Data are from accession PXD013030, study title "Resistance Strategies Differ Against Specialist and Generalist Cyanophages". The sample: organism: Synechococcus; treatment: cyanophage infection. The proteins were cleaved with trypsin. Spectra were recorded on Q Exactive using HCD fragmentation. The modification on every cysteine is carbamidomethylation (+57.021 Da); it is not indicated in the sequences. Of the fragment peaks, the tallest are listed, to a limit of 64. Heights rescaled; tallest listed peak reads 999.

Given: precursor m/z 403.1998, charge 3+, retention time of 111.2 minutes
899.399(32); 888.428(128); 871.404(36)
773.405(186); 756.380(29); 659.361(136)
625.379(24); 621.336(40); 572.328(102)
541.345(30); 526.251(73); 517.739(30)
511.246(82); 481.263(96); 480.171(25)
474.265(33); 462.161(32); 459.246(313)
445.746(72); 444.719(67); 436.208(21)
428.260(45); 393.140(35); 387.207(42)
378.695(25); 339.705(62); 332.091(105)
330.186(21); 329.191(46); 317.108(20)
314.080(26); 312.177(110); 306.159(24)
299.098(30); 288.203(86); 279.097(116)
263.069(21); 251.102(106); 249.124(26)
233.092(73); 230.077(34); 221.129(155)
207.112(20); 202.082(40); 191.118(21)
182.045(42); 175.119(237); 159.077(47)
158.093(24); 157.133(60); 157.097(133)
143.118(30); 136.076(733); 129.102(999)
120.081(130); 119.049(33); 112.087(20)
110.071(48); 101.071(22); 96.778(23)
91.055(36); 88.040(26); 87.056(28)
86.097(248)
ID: GVYDNSIFHR, confident, 99%
Calculated mass: 1206.5782 Da; Mass error: -0.5 ppm
Marked peaks:
86.10  Imm-L/I
87.06  Imm-N
88.04  Imm-D
110.07  Imm-H
112.09  Imm-R-NH3
120.08  Imm-F
129.10  a2
136.08  Imm-Y
157.10  b2
158.09  y1-NH3
175.12  y1
202.08  internal-NS
230.08  internal-DN
251.10  internal-YD-CO
279.10  internal-YD
299.10  internal-DNS-H2O
312.18  y2
317.11  internal-DNS
330.19  y5^2+
378.70  y6-NH3^2+
387.21  y6^2+
393.14  internal-YDN
436.21  y7-NH3^2+
444.72  y7^2+
459.25  y3
480.17  internal-YDNS
517.74  y8-NH3^2+
526.25  y8^2+
572.33  y4
659.36  y5
756.38  y6-NH3
773.41  y6
871.40  y7-NH3
888.43  y7